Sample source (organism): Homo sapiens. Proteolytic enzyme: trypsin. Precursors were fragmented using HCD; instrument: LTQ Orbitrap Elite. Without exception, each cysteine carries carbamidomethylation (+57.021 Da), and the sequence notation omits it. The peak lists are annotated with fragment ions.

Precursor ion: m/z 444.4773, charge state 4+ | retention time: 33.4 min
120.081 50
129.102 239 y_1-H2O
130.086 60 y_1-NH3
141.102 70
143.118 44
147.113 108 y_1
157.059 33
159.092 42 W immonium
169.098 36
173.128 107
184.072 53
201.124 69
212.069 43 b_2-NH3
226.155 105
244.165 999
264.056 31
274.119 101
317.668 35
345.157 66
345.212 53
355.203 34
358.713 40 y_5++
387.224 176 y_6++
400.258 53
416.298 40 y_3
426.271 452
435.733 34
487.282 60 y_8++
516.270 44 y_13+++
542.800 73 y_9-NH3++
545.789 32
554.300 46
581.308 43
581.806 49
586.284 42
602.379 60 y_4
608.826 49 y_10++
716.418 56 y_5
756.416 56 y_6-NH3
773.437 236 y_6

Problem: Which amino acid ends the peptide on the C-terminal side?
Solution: Lysine, written K.

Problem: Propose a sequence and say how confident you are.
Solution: NNSDKDQSLGNWRIK
Confidence in the match: confident, 99%
Other candidates: -

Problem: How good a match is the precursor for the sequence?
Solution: Compared with the calculated m/z (444.4762), the error amounts to +2.4 ppm.

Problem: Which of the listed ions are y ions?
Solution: y1, y3, y4, y5, y6, y8, y10 and y13.